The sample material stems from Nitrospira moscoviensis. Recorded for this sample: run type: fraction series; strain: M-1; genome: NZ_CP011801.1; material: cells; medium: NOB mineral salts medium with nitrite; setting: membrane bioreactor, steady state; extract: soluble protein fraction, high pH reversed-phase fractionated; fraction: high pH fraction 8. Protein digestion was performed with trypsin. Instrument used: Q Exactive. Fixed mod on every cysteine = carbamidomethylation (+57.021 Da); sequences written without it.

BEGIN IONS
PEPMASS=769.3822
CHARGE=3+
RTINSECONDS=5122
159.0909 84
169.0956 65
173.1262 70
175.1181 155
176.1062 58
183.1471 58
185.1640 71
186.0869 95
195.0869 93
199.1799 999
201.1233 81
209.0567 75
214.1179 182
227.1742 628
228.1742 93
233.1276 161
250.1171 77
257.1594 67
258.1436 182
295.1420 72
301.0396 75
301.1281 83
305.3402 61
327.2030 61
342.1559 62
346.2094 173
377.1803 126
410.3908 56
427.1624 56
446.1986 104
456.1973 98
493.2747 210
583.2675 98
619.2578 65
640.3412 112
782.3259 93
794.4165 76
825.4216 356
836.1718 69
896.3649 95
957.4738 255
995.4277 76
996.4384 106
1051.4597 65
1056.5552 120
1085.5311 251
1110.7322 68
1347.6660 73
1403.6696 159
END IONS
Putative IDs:
1) ILVNYYHGFNPYGQFFAQK (confidence 0.90)
Calculated monoisotopic mass: 2305.1320 Da
Precursor error: -3.1 ppm
Matched intensity: 62%
From protein: DUF1207 domain-containing protein (NITMOv2_3970, A0A0K2GHL1)
Position in protein: 288-306
Species: Nitrospira moscoviensis
Order not shown by the fragments: V3-H7, G8-N10, P11-Y12, G13-Q14, A17-K19
Fragment matches: 186.0869 is int. GQ; 195.0869 is int. HG; 199.1799 is a2; 214.1179 is int. VN; 227.1742 is b2; 257.1594 is y2-18; 258.1436 is y2-17; 295.1420 is int. FF; 301.1281 is int. YH; 327.2030 is int. LVN; 342.1559 is int. HGF; 346.2094 is y3; 377.1803 is int. VNY; 446.1986 is int. PYGQ; 456.1973 is int. HGFN; 493.2747 is y4; 640.3412 is y5; 825.4216 is y7; 1085.5311 is y9; 1403.6696 is y12